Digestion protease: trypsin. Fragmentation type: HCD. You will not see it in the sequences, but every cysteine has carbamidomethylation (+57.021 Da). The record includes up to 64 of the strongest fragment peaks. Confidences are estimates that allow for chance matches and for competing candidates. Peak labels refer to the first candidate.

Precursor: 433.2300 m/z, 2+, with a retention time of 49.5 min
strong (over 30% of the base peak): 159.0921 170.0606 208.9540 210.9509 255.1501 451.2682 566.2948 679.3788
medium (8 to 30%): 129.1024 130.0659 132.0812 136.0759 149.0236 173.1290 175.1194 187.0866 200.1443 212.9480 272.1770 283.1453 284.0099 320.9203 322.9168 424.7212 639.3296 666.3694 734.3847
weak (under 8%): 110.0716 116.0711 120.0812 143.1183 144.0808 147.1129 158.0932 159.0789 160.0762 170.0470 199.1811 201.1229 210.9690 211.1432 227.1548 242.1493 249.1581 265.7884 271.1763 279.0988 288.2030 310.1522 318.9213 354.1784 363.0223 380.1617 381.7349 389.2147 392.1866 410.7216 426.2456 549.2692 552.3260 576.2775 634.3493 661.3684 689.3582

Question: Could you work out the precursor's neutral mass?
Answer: 864.445 Da. Working: subtract the proton mass 1.00728 from the m/z, then multiply by 2.

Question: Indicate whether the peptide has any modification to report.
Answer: No, there is none to report.

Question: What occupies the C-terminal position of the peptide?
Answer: Residue: arginine (R).

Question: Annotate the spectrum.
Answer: y1 +R 175.1194; y2 +L 288.2030; y3 +Y 451.2682; y4 +D 566.2948; y5 +L 679.3788; y1-NH3 158.0932; y2-NH3 271.1763; y4-NH3 549.2692; y5-H2O 661.3684; a2 272.1770; p-NH3++ 424.7212; int. DY 279.0988; imm Y 136.0759; imm W 159.0921

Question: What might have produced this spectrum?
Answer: WLDYLR
ID confidence: 0.90

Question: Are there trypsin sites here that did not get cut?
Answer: None were missed.

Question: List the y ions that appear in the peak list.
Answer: y1, y2, y3, y4 and y5.

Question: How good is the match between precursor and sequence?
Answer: By calculation the m/z is 433.2320, which means an error of -4.5 ppm.

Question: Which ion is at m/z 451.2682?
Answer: For m/z 451.2682, the assignment is y3: the last 3 residues (YLR), charge 1+.